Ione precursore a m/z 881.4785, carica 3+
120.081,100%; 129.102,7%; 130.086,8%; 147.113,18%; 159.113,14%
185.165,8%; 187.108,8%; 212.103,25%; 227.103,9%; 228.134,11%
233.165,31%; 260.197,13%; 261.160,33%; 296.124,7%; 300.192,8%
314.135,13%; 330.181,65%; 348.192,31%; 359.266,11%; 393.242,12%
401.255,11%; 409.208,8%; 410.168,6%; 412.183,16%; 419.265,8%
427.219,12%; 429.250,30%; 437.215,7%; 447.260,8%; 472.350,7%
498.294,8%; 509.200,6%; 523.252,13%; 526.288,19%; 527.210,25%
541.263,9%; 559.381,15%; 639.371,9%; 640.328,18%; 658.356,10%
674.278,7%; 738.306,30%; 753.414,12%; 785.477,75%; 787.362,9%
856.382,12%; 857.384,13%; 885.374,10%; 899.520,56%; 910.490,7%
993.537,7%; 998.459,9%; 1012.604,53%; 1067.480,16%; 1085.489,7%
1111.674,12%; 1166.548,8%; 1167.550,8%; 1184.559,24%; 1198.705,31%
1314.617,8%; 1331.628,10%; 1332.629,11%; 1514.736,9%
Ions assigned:
* 147.113 = y1+ +K
* 260.197 = y2+ +I
* 359.266 = y3+ +V
* 472.350 = y4+ +L
* 559.381 = y5+ +S
* 785.477 = y7+ +PE
* 393.242 = y7++
* 899.520 = y8+ +N
* 1012.604 = y9+ +I
* 1111.674 = y10+ +V
* 1198.705 = y11+ +S
* 261.160 = b2+ +LF
* 348.192 = b3+ +S
* 447.260 = b4+ +V
* 658.356 = b6+ +PN
* 1184.559 = b12+
* 1331.628 = b13+ +F
* 129.102 = y1-H2O+
* 130.086 = y1-NH3+
* 498.294 = y9-NH3++
* 330.181 = b3-H2O+
* 429.250 = b4-H2O+
* 1166.548 = b12-H2O+
* 233.165 = a2+
* 419.265 = a4+
* 159.113 = SV-CO internal
* 187.108 = SV internal
* 212.103 = PN internal
* 227.103 = PE internal
* 228.134 = IN internal
* 296.124 = PES-H2O internal
* 300.192 = LSV internal
* 314.135 = PES internal
* 412.183 = PGAAD internal
* 427.219 = PESL internal
* 437.215 = PNPGA internal
* 526.288 = PESLV internal
* 527.210 = PGAADD internal
* 639.371 = PESLVI internal
* 120.081 = imm F
* 1167.550 = b12-H2O+ isotope
* 1332.629 = b13+ isotope
Shortlist:
#1 LFSVPNPGAADDFLSVINPESLVIK (99%)
Modifications: none | Elemental formula: C122H192N28O37 | Calculated monoisotopic mass: 2641.4003 Da | Error: +5.0 ppm | Explained intensity: 79% | Bond coverage: 16 of 24 | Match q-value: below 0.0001

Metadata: Proteins were digested with trypsin. Dissociation method: HCD.